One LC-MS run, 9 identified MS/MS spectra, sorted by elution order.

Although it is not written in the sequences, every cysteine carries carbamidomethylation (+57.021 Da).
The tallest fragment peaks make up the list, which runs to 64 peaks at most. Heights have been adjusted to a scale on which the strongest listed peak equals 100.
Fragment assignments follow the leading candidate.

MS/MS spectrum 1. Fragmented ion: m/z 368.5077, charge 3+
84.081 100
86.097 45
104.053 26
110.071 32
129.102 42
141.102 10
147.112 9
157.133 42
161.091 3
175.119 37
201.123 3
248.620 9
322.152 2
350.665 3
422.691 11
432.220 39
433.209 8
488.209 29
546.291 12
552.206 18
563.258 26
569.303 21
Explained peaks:
mz,ion
175.119,y1 +R
432.220,y4 +GAE
563.258,y5 +M
350.665,y6++ +H
422.691,y8++ +SG
488.209,y9++ +M
84.081,immonium K-NH3
104.053,immonium M
110.071,immonium H
Peptide matches: {"KMSGHMGAER": "high, 99%"}

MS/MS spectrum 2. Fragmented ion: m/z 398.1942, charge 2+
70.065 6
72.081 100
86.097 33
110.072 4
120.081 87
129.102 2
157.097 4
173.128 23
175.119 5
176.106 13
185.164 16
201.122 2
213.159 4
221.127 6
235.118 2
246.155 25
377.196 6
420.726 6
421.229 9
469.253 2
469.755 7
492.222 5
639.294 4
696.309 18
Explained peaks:
mz,ion
175.119,y1 +R
246.155,y2 +A
377.196,y3 +M
492.222,y4 +D
639.294,y5 +F
696.309,y6 +G
157.097,b2 +VG
129.102,a2
72.081,immonium V
120.081,immonium F
Peptide matches: {"VGFDMAR": "high, 99%"}

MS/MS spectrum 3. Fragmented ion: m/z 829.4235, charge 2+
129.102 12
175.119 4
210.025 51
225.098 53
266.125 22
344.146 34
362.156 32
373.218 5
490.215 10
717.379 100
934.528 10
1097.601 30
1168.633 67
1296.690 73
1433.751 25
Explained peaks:
mz,ion
175.119,y1 +R
373.218,y3 +PT
934.528,y8
1097.601,y9 +Y
1168.633,y10 +A
1296.690,y11 +Q
1433.751,y12 +H
717.379,y12++
225.098,b2 +SH
362.156,b3 +H
490.215,b4 +Q
344.146,b3-H2O
266.125,internal-HQ
Peptide matches: {"SHHQAYAYLLTPTR": "high, 99%"}

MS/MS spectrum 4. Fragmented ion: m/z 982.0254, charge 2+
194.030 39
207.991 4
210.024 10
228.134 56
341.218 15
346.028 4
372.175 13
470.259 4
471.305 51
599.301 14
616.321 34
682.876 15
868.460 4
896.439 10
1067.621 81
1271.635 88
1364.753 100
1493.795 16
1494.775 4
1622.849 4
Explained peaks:
mz,ion
471.305,y4
1067.621,y10
1364.753,y13 +PAE
682.876,y13++
1493.795,y14 +E
1622.849,y15 +E
868.460,y16++ +L
228.134,b2 +VQ
341.218,b3 +L
470.259,b4 +E
599.301,b5 +E
896.439,b8 +PAE
372.175,internal-LEE
Peptide matches: {"VQLEEPAEPGEITVPARK": "fairly high, 90%"}

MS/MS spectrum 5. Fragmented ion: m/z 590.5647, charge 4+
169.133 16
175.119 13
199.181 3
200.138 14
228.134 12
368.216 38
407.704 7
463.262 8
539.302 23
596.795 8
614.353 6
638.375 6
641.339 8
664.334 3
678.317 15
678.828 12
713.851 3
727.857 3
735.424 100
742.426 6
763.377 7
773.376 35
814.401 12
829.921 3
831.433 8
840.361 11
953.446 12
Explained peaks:
mz,ion
175.119,y1 +R
539.302,y4 +NIH
638.375,y5 +V
735.424,y6 +P
368.216,y6++
614.353,b6
596.795,b11++
678.317,b12++ +Y
727.857,b13++ +V
763.377,b14++ +A
200.138,internal-NI-CO
228.134,internal-NI
Peptide matches: {"KVADTVKYDGDYVAVPVNIHR": "fairly high, 90%"}

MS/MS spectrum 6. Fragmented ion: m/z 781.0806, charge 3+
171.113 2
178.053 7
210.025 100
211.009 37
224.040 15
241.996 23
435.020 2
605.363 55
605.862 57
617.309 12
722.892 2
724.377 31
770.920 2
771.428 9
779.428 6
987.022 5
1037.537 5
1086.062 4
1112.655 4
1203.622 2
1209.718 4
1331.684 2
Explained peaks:
mz,ion
1203.622,y12
1331.684,y13 +Q
722.892,y14++ +I
779.428,y15++ +L
987.022,y19++
1037.537,y20++ +T
1086.062,y21++ +P
724.377,y21+++
171.113,b2 +VA
770.920,y15-NH3++
Peptide matches: {"VAPTDSNVLIQGESGTGKELVAR": "fairly high, 90%"}

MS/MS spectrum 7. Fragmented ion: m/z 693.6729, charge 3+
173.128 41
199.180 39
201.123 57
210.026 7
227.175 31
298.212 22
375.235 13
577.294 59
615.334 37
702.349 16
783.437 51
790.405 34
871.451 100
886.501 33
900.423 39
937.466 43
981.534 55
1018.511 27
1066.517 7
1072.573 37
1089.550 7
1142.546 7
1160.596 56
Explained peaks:
mz,ion
375.235,y3 +ISR
577.294,y5 +SD
790.405,y7 +NV
937.466,y8 +F
1066.517,y9 +E
900.423,b8
1142.546,b10 +IE
Peptide matches: {"GTDRQIDNIEFNVSDISR": "fairly high, 90%"}

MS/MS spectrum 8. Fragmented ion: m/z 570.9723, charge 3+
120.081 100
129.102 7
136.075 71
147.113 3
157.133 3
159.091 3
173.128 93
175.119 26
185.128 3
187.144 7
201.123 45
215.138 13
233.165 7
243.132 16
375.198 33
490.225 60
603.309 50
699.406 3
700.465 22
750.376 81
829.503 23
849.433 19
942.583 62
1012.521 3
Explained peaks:
mz,ion
175.119,y1 +R
375.198,y3 +AE
490.225,y4 +D
603.309,y5 +L
750.376,y6 +F
215.138,b2 +IT
699.406,b7
187.144,a2
120.081,immonium F
136.075,immonium Y
Peptide matches: {"ITTLQAAYVFLDAER": "high, 99%"}

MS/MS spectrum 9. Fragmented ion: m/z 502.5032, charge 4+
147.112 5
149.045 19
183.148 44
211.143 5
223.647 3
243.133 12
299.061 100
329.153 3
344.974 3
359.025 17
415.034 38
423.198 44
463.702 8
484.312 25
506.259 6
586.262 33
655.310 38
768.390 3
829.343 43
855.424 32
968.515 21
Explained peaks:
mz,ion
147.112,y1 +K
655.310,y5
768.390,y6 +L
855.424,y7 +S
968.515,y8 +L
423.198,b4
586.262,b5 +Y
329.153,b6++ +A
829.343,b8 +GD
463.702,b9++ +P
506.259,y4-H2O
183.148,internal-PI-CO
211.143,internal-PI
Peptide matches: {"HVDAYAGDPILSLMETFK": "high, 99%"}

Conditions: Biological source: Pseudomonas putida KT2440. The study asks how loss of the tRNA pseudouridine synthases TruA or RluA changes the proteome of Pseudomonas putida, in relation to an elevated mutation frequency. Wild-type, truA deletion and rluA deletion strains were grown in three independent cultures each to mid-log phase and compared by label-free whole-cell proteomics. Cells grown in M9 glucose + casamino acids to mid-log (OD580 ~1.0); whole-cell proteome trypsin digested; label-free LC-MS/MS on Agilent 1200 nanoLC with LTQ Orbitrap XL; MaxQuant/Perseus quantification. Sample details: strain: PaW85 (KT2440 isogenic); material: whole cells; genotype: wild type; medium: M9 glucose + casamino acids; time: mid-log phase. Enzyme: trypsin. Measurements were performed with LTQ Orbitrap XL as the instrument.